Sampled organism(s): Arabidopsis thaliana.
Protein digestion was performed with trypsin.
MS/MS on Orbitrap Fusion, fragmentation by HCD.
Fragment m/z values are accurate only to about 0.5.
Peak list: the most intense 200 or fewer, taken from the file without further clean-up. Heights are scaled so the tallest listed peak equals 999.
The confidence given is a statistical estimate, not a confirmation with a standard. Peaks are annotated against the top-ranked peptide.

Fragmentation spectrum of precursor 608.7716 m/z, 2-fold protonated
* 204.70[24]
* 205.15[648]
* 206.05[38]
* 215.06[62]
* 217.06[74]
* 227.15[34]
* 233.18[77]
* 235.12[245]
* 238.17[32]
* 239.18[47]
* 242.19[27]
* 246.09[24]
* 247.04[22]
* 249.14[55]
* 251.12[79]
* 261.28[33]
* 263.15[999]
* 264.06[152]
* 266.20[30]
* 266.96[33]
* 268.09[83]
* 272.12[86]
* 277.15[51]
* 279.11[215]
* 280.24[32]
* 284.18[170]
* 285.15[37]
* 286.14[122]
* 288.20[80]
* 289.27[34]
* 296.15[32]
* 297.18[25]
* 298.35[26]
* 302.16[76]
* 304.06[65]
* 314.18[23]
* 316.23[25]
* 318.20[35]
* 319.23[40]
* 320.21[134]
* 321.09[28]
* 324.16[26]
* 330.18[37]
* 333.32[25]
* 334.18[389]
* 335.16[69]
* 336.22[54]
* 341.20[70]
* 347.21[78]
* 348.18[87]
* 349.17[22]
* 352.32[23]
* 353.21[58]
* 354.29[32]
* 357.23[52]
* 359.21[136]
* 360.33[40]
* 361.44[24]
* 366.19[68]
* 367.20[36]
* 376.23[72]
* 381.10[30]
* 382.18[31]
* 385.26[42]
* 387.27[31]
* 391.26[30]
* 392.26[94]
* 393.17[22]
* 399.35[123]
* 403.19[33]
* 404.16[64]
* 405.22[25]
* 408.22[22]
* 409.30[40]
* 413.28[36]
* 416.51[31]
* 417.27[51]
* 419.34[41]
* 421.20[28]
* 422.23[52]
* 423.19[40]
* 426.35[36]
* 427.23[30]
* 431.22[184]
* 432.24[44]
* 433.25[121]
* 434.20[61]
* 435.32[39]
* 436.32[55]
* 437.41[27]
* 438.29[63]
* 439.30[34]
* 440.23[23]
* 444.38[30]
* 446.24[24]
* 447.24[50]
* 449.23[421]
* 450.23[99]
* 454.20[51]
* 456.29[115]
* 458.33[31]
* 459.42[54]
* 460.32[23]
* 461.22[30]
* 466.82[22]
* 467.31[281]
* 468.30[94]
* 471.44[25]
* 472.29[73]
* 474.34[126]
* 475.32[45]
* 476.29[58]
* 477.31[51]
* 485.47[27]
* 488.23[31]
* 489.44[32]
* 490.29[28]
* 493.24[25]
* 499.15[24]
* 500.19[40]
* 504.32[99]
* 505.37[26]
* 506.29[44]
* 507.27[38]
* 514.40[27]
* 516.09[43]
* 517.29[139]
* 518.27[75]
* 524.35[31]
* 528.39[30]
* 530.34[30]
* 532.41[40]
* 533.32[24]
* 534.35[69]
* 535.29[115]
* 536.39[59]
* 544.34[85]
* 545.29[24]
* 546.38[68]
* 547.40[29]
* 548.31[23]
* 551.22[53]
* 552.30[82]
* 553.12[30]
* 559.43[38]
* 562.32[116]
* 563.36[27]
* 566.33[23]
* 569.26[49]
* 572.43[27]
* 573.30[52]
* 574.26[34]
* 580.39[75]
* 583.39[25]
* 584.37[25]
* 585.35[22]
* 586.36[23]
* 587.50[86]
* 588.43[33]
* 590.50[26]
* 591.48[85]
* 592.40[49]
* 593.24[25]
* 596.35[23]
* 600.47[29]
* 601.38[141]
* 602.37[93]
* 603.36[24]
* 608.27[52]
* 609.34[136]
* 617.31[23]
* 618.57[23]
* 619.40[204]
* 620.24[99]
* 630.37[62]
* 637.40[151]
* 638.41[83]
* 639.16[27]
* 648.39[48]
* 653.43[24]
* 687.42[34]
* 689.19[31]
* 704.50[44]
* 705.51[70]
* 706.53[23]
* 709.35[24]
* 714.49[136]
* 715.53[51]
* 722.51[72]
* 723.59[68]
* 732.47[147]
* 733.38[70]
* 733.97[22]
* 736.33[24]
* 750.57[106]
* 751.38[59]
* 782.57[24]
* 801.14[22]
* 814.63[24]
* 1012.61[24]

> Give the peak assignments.
y2+ at 205.15; b2+ at 279.11; y3+ at 320.21; b3-H2O+ at 348.18; b3+ at 366.19; b4-H2O+ at 449.23; b4-H2O+ isotope at 450.23; y4+ or b4+ at 467.31; b5-H2O+ or y5-H2O+ at 562.32; b6-H2O+ or y6-H2O+ at 619.40; y6+ or b6+ at 637.40; b7-H2O+ or y7-H2O+ at 732.47; y7+ or b7+ at 750.57; b9+ at 1012.61

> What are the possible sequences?
YDSTLGIFDAD (prob. 98%)

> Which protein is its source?
Glyceraldehyde-3-phosphate dehydrogenase GAPA1, chloroplastic (GAPA1, P25856), residues 108 to 118 (shared; other genes: 3).

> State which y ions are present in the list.
y2 and y3.

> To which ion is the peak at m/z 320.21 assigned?
mz=320.21; ion=y3+; description=the last 3 residues (DAD), charge 1+

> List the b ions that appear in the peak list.
b2, b3 and b9.